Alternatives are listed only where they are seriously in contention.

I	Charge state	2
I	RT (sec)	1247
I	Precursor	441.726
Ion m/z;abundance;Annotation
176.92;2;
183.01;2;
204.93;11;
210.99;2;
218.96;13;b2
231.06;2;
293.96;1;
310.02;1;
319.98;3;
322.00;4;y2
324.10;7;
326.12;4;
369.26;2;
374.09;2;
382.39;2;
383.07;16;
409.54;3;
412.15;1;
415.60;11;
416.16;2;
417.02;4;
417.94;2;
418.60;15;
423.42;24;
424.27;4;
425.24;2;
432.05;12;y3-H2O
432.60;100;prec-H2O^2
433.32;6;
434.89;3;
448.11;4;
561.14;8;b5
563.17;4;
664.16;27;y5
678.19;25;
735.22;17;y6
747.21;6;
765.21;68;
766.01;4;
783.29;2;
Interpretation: M[+15.9949]AITQFR
Conf.: 55%
Competing matches: FATITCNL [5%]; another sequence or form [40%]
More than one sequence is compatible with the scan.

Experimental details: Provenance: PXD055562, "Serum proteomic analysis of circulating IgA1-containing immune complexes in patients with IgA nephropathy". organism=Homo sapiens. Protein cleavage by trypsin. Source instrument: LTQ Orbitrap Velos. Fragments were measured at unit resolution, so match them within 0.5 m/z.